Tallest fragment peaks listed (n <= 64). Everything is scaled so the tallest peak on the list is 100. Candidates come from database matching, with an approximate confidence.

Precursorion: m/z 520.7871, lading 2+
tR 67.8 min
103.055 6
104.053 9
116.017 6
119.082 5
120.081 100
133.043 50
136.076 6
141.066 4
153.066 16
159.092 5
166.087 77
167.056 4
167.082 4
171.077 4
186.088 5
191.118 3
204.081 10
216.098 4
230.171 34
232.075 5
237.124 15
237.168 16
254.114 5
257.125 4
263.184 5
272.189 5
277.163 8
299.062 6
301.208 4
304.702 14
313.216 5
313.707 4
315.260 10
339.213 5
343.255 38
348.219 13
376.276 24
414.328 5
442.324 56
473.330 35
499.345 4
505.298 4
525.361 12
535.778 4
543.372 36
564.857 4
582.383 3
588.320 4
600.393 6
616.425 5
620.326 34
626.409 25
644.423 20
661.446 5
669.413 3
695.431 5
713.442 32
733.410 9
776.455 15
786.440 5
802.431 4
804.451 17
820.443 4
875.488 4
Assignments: 120.081 (immonium F); 133.043 (immonium C(cam)); 166.087 (y1); 204.081 (internal C[Carbamidomethyl]A-CO); 230.171 (tag ion); 232.075 (internal C[Carbamidomethyl]A); 237.124 (y2); 315.260 (a1); 343.255 (b1); 414.328 (a2); 442.324 (b2); 525.361 (b3-H2O); 543.372 (b3); 616.425 (a4); 626.409 (b4-H2O); 644.423 (b4); 776.455 (a5); 786.440 (b5-H2O); 804.451 (b5); 875.488 (b6)
Rank 1: [TMT6plex]-LVTTC[Carbamidomethyl]AF
Assignment confidence: very high
Formula: C44[13C]4H78N9[15N]O13S
Theoretical neutral mass: 1039.5575 Da
Error: +2.1 ppm
Explained intensity: 60%
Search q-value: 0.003
Order taken from the database: none

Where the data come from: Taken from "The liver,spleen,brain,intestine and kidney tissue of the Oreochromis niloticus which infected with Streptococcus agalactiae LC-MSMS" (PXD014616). In terms of species, the sample is from Oreochromis niloticus niloticus. Enzyme used for proteolysis: trypsin. How were the spectra acquired? On Q Exactive, using HCD.